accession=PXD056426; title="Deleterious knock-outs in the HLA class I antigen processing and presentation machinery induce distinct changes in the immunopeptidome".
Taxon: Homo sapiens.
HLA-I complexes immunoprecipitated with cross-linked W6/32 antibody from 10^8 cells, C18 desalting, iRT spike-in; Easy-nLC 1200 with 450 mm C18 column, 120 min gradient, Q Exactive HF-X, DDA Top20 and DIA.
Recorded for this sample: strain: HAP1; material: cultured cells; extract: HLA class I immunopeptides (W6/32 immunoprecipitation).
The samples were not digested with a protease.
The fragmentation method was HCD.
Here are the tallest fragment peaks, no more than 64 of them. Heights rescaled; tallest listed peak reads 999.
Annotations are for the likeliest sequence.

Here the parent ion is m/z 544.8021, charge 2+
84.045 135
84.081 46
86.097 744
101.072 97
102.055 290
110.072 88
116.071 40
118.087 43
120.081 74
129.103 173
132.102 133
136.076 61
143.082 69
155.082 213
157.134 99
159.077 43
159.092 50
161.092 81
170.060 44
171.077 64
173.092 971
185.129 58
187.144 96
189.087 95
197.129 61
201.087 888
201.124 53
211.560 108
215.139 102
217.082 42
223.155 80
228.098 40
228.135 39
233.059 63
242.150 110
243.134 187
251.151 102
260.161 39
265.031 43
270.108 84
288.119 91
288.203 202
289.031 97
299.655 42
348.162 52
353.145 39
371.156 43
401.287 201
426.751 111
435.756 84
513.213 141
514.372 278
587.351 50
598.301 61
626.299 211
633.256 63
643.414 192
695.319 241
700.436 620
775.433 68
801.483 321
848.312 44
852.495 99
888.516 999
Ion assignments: 132.102 is y(1)+ +L | 288.203 is y(2)+ +R | 401.287 is y(3)+ +I | 514.372 is y(4)+ +I | 643.414 is y(5)+ +E | 700.436 is y(6)+ +G | 801.483 is y(7)+ +T | 888.516 is y(8)+ +S | 201.087 is b(2)+ +AE | 288.119 is b(3)+ +S | 435.756 is y(8)-H2O++ | 270.108 is b(3)-H2O+ | 371.156 is b(4)-H2O+ | 173.092 is a(2)+ | 159.077 is int TG | 161.092 is int ST-CO | 171.077 is int ST-H2O | 189.087 is int ST | 215.139 is int EI-CO | 217.082 is int ES | 243.134 is int EI | 84.045 is Imm-E-H2O | 86.097 is Imm-L/I | 102.055 is Imm-E
Possible peptides:
1. AESTGEIIRL [almost certain]
PTMs: none; Theoretical neutral mass: 1087.5873 Da; Mass error: +2.1 ppm; Explained intensity: 68%; Species: Homo sapiens; Neutral mass: 1087.590 Da